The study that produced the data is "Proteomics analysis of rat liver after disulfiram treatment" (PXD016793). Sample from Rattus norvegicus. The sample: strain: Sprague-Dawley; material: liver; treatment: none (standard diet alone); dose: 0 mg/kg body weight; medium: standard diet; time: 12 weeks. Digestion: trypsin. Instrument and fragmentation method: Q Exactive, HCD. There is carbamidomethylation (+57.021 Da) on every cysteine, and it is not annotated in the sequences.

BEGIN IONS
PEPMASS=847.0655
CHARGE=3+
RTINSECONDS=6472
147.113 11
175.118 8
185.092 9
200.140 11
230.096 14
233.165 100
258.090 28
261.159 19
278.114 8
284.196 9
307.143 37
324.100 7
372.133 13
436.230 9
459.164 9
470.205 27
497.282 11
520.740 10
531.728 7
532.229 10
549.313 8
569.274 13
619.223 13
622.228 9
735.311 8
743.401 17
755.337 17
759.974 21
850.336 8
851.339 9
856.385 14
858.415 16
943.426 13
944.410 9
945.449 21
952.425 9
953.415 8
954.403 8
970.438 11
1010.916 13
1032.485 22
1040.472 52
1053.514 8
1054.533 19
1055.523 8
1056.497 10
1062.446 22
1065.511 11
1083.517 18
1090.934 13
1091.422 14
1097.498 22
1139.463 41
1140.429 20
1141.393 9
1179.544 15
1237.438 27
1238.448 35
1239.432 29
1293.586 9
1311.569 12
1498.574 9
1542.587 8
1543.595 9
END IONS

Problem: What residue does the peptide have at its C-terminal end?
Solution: That is arginine (R).

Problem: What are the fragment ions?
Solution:
175.118	y1 +R
436.230	y3 +FN
549.313	y4 +L
743.401	y6 +GH
858.415	y7 +N[Deamidated]
945.449	y8 +S
1032.485	y9 +S
1179.544	y10 +F
1293.586	y11 +N
970.438	b8
1083.517	b9 +I
952.425	b8-18
953.415	b8-17
1065.511	b9-18
200.140	a2
1055.523	a9

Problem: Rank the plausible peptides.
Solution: NIFHQNDTIYNFSSN[Deamidated]GHLFNR, 98%

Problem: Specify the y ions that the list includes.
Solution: y1, y3, y4, y6, y7, y8, y9, y10 and y11.

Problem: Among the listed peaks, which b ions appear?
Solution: b8 and b9.